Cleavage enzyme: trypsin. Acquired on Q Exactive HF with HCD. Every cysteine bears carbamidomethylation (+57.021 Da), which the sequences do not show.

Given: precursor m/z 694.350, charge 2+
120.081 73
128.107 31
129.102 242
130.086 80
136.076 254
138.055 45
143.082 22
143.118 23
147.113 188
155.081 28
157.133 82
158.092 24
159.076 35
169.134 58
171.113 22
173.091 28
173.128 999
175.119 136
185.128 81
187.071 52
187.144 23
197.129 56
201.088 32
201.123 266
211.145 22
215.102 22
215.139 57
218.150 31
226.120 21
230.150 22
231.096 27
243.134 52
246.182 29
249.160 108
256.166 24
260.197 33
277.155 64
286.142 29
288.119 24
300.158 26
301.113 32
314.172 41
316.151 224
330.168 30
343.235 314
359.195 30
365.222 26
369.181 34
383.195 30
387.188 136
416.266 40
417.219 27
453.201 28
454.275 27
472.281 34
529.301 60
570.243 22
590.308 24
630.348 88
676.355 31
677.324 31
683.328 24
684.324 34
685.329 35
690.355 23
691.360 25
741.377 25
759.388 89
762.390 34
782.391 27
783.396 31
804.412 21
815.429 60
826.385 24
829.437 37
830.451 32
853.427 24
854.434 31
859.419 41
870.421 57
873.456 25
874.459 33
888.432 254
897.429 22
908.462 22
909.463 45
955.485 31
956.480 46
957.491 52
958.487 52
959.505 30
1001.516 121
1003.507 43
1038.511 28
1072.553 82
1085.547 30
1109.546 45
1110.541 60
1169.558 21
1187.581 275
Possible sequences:
#1 TVDAIEETGEPVK [0.99]
Monoisotopic mass: 1386.6878 Da
Share of listed intensity explained: 63%
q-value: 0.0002
Neutral mass: 1386.685 Da
Peaks accounted for: 173.128 -> a2; 343.235 -> y3; 1187.581 -> y11; 201.123 -> b2; 888.432 -> y8; 129.102 -> y1-H2O; 316.151 -> b3; 147.113 -> y1; 387.188 -> b4; 1001.516 -> y9; 759.388 -> y7; 630.348 -> y6; 157.133 -> int. AI-CO; 1072.553 -> y10; 185.128 -> int. AI; 130.086 -> y1-NH3; 529.301 -> y5; 169.134 -> int. PV-CO; 870.421 -> y8-H2O; 215.139 -> int. IE-CO; 197.129 -> int. PV; 243.134 -> int. IE; 187.071 -> int. DA; 314.172 -> int. AIE; 159.076 -> int. TG; 369.181 -> b4-H2O; 472.281 -> y4; 359.195 -> a4; 383.195 -> int. GEPV; 246.182 -> y2; 286.142 -> int. VDA; 231.096 -> int. ET; 300.158 -> int. DAI; 741.377 -> y7-H2O; 288.119 -> int. ETG; 215.102 -> int. VD